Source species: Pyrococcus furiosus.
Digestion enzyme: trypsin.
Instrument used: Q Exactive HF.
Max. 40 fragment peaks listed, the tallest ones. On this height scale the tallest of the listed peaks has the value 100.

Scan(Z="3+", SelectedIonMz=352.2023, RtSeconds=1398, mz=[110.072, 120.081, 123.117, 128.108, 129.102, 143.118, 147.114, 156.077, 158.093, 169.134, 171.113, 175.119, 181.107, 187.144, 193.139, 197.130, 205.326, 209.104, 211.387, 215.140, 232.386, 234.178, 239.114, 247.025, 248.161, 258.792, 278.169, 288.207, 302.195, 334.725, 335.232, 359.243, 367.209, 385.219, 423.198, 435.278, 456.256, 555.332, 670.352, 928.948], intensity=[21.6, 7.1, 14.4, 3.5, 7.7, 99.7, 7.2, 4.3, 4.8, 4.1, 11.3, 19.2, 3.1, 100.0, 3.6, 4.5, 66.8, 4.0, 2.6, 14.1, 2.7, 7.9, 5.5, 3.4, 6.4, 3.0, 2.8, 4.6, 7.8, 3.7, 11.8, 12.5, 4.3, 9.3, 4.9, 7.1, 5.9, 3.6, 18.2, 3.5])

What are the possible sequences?
GITIDVAHTK (99%)

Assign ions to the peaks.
[(110.072, "Imm-H"), (129.102, "y1-H2O"), (143.118, "a2"), (147.114, "y1"), (171.113, "b2"), (248.161, "y2"), (278.169, "y5++"), (367.209, "y3-H2O"), (385.219, "y3"), (423.198, "int(DVAH)"), (456.256, "y4"), (555.332, "y5"), (670.352, "y6")]

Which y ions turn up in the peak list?
y1, y2, y3, y4, y5 and y6.

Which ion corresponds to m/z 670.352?
m/z 670.352 corresponds to y6, i.e. the last 6 residues (DVAHTK), charge 1+.

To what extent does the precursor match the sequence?
Theoretical m/z 352.2012; mass error +3.0 ppm.

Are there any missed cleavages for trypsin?
There are none.